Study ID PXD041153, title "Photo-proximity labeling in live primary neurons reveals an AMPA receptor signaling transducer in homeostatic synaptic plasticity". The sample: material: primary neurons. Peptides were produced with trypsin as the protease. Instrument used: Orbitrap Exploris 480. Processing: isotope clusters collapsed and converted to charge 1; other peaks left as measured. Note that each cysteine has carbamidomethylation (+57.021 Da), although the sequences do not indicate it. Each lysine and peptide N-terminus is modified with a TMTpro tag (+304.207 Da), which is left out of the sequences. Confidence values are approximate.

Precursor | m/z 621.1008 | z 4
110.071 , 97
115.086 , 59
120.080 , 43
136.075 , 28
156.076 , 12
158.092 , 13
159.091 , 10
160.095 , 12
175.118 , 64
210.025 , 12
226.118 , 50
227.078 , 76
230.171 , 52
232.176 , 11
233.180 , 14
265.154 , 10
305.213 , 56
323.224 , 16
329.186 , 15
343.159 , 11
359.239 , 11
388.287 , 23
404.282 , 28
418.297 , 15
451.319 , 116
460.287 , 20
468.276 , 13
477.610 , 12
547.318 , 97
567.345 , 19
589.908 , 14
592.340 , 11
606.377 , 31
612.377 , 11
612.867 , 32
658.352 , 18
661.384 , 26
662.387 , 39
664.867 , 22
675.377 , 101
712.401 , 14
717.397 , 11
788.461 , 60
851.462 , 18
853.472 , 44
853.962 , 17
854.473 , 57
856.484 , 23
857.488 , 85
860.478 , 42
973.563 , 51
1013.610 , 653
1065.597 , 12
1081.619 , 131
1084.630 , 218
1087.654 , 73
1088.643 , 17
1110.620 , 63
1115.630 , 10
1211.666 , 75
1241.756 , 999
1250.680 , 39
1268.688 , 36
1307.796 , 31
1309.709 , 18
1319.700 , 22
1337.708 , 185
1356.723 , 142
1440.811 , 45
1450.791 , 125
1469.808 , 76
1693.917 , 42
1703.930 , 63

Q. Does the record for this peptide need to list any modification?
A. No modification to report.

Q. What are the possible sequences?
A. VQQAELHTGSLPQIQSTALR
ID confidence: 99%

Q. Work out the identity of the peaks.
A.
1337.71,b10-H2O
1450.79,b11-H2O
675.38,y6
110.07,Imm-H
547.32,y5
1211.67,b8
175.12,y1
1110.62,b7
788.46,y7
305.21,intact tag
973.56,b6
860.48,b5
1693.92,b13
1250.68,b9-H2O
1268.69,b9
404.28,b1
460.29,y4
658.35,y6-NH3
329.19,y6-H2O(2+)
158.09,y1-NH3
359.24,y3
265.15,y5-H2O(2+)

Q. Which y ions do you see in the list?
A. y1, y3, y4, y5, y6 and y7.

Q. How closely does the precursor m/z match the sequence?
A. Taking 621.0991 as the calculated m/z, the error equals +2.8 ppm.

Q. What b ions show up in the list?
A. b1, b5, b6, b7, b8, b9 and b13.

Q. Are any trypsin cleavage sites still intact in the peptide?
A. Zero.